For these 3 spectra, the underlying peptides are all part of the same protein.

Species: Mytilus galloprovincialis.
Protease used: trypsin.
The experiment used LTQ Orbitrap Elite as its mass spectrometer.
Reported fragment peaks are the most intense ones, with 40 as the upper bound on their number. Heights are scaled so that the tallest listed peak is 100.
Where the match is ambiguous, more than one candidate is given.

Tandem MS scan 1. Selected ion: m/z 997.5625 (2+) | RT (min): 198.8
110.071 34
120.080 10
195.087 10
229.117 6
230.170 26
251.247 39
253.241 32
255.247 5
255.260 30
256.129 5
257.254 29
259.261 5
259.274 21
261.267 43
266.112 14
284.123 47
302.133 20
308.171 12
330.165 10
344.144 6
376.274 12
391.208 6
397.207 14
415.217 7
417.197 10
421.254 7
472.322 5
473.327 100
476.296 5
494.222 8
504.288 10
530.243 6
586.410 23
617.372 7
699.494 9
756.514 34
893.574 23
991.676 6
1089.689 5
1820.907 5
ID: (ac)-ASTIDIDFPVHGLLPK(tmt)
Match confidence: confident, 99%
Other candidates: none
Labelled peaks:
110.071 34 immonium H
120.080 10 immonium F
195.087 10 int HG
229.117 6 int ID
230.170 26 intact tag
251.247 39 ?
253.241 32 ?
255.247 5 ?
255.260 30 ?
256.129 5 ?
257.254 29 ?
259.261 5 ?
259.274 21 ?
261.267 43 ?
266.112 14 ?
284.123 47 b3-H2O
302.133 20 b3
308.171 12 int HGL
330.165 10 int TID
344.144 6 int DID
376.274 12 y1
391.208 6 int PVHG
397.207 14 b4-H2O
415.217 7 b4
417.197 10 int STID
421.254 7 int HGLL
472.322 5 ?
473.327 100 y2
476.296 5 ?
494.222 8 ?
504.288 10 int PVHGL
530.243 6 b5
586.410 23 y3
617.372 7 int PVHGLL
699.494 9 y4
756.514 34 y5
893.574 23 y6
991.676 6 ?
1089.689 5 y8
1820.907 5 ?

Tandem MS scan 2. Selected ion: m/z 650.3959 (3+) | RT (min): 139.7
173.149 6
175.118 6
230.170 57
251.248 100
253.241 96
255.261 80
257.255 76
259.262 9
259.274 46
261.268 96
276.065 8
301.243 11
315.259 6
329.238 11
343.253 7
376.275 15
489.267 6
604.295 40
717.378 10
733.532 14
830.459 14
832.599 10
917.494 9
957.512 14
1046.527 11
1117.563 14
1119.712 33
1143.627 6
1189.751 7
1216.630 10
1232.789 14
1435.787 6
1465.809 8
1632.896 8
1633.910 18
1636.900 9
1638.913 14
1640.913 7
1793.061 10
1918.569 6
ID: (tmt)-VC(cam)DILSEAVK(tmt)K(tmt)
Match confidence: confident, 99%
Other candidates: none
Labelled peaks:
173.149 6 ?
175.118 6 ?
230.170 57 intact tag
251.248 100 ?
253.241 96 ?
255.261 80 ?
257.255 76 ?
259.262 9 ?
259.274 46 ?
261.268 96 ?
276.065 8 ?
301.243 11 a1
315.259 6 ?
329.238 11 b1
343.253 7 ?
376.275 15 y1
489.267 6 b2
604.295 40 b3
717.378 10 b4
733.532 14 y2
830.459 14 b5
832.599 10 y3
917.494 9 b6
957.512 14 ?
1046.527 11 b7
1117.563 14 b8
1119.712 33 y6
1143.627 6 ?
1189.751 7 ?
1216.630 10 b9
1232.789 14 y7
1435.787 6 ?
1465.809 8 ?
1632.896 8 ?
1633.910 18 ?
1636.900 9 ?
1638.913 14 ?
1640.913 7 ?
1793.061 10 ?
1918.569 6 ?

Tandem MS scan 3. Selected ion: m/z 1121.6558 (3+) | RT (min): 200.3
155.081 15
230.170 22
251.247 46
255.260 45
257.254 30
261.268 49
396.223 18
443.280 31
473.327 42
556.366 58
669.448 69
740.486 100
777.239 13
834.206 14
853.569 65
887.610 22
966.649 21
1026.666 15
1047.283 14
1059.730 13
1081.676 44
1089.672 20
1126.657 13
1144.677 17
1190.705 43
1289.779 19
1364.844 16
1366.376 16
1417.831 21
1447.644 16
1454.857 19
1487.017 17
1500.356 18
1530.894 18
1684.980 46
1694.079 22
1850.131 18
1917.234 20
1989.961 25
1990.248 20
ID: (tmt)-NVLIAILDTGVDPGAPGLQVTSDGK(tmt)PK(tmt)
Match confidence: confident, 99%
Other candidates: none
Labelled peaks:
155.081 15 int PG
230.170 22 intact tag
251.247 46 ?
255.260 45 ?
257.254 30 ?
261.268 49 ?
396.223 18 int PGLQ
443.280 31 b2
473.327 42 y2
556.366 58 b3
669.448 69 b4
740.486 100 b5
777.239 13 ?
834.206 14 ?
853.569 65 b6
887.610 22 y4
966.649 21 b7
1026.666 15 ?
1047.283 14 ?
1059.730 13 ?
1081.676 44 b8
1089.672 20 y6
1126.657 13 ?
1144.677 17 ?
1190.705 43 y7
1289.779 19 y8
1364.844 16 ?
1366.376 16 ?
1417.831 21 y9
1447.644 16 ?
1454.857 19 ?
1487.017 17 ?
1500.356 18 ?
1530.894 18 ?
1684.980 46 y12
1694.079 22 ?
1850.131 18 ?
1917.234 20 ?
1989.961 25 ?
1990.248 20 ?

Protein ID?
Tripeptidyl-peptidase 2 (MGAL_10B047648, A0A8B6H8W7).

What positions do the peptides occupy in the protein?
ASTIDIDFPVHGLLPK (2-17), NVLIAILDTGVDPGAPGLQVTSDGKPK (36-62), VCDILSEAVKK (340-350).

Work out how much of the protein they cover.
Of the 1266 residues in the protein, the peptides cover 54, or 4%.